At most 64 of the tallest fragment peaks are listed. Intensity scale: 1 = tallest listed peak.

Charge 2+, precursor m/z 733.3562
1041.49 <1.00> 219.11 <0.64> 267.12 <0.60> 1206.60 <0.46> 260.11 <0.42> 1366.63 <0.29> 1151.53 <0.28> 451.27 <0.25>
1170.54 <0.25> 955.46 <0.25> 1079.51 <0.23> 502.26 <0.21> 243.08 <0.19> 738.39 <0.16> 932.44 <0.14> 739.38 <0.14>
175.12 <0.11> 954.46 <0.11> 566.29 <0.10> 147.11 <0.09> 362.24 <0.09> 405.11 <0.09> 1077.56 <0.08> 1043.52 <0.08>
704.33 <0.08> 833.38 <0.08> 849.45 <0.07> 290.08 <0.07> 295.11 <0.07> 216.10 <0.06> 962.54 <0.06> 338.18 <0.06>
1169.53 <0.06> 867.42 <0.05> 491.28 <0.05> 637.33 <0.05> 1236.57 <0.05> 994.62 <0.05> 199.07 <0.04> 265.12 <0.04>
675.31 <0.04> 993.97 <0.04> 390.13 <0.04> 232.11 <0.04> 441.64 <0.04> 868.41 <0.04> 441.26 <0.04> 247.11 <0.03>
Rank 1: VC(+57.02)EDLNMLESKK
Conf.: 0.99
Modifications: carbamidomethylation on C2 | Precursor mass error: +1.8 ppm | Bonds covered: 8 of 11 | Source protein: Propionyl-CoA carboxylase beta chain, mitochondrial (pccb-1, Q20676) | Location: 512-523 | Residues the ladder does not order: N6-L8, S10-K11
Fragment assignments:
- 147.11: y1
- 232.11: a2
- 260.11: b2
- 362.24: y3
- 405.11: int C(+57.02)ED
- 491.28: y4
- 675.31: y11-NH3++
- 849.45: y7
- 962.54: y8
- 1077.56: y9
- 1206.60: y10
- 1366.63: y11

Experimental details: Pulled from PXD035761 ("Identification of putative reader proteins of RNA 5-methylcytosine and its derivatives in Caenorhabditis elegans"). The sample was sourced from Caenorhabditis elegans. Whole-worm lysate pulldown with biotinylated modified RNA baits; TCEP reduction, iodoacetamide alkylation, Lys-C/trypsin digestion, C18 desalting; nano RP-LC (50 cm EASY-Spray C18, 4 h gradient) on Q Exactive, DDA top-15 HCD; MaxQuant, iBAQ. Experimental condition: material: whole worm lysate, RNA bait pulldown; time: gravid adult; medium: NGM plates with E. coli HB101. The protein sample was treated with trypsin for digestion. The experiment used Q Exactive as its mass spectrometer. Processing: isotope clusters collapsed and converted to charge 1; other peaks left as measured.